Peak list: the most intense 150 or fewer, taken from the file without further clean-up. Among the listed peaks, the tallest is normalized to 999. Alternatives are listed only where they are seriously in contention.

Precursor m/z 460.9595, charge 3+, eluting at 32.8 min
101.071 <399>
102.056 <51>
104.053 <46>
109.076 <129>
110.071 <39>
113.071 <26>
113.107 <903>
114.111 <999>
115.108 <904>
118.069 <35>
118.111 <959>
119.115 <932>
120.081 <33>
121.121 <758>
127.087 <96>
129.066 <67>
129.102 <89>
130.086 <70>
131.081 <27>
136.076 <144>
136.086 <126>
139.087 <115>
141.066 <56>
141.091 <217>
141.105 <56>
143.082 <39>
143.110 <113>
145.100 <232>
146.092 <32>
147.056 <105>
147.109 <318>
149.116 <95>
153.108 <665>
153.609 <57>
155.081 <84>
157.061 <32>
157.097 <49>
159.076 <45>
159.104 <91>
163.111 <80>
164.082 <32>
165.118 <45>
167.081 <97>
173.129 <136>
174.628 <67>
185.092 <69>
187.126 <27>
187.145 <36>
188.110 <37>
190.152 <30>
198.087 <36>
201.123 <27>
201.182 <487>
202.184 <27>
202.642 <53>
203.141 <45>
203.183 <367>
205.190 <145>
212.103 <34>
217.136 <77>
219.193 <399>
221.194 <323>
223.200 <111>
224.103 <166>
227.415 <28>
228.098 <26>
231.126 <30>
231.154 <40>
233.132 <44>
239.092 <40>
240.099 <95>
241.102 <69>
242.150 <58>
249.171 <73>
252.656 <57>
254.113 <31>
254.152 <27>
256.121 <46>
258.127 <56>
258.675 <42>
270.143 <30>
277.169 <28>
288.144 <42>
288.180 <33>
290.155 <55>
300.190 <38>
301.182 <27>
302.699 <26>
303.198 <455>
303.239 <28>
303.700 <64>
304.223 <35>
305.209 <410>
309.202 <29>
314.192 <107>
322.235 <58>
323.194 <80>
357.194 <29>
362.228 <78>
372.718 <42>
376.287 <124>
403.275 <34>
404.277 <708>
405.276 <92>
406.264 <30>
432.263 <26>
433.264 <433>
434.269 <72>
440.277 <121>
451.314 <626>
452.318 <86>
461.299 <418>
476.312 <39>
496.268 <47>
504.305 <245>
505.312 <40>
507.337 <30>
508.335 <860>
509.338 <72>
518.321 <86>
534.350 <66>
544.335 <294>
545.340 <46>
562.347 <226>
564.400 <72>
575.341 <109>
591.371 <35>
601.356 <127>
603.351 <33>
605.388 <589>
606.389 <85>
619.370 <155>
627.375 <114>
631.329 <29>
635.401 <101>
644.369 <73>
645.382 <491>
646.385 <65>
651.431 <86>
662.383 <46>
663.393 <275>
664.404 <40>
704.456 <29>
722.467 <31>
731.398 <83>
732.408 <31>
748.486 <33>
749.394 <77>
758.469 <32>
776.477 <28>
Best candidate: [iTRAQ8plex]-VGTTLPGK[iTRAQ8plex]
Chance of being right: 98%
Modifications: an iTRAQ 8-plex tag on the N-terminus and an iTRAQ 8-plex tag on K8
Chemical formula: C48[13C]14H109N15[15N]2O17
Theoretical neutral mass: 1379.8598 Da
Organism: Capra hircus
Order taken from the database: G2-T3
Labelled peaks:
113.107 reporter ion
114.111 reporter ion
115.108 reporter ion
118.111 reporter ion
119.115 reporter ion
121.121 reporter ion
303.198 y3(2+)
303.700 y3(2+) 13C
305.209 whole tag
376.287 a1
404.277 b1
451.314 y1
452.318 y1 13C
508.335 y2
509.338 y2 13C
534.350 a3
544.335 b3-H2O
545.340 b3-H2O 13C
562.347 b3
605.388 y3
606.389 y3 13C
635.401 a4
645.382 b4-H2O
646.385 b4-H2O 13C
663.393 b4
748.486 a5
758.469 b5-H2O
776.477 b5

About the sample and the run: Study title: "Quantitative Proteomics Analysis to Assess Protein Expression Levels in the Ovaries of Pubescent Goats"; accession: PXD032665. The sample derives from Capra hircus. Protease: trypsin. Run on Q Exactive HF.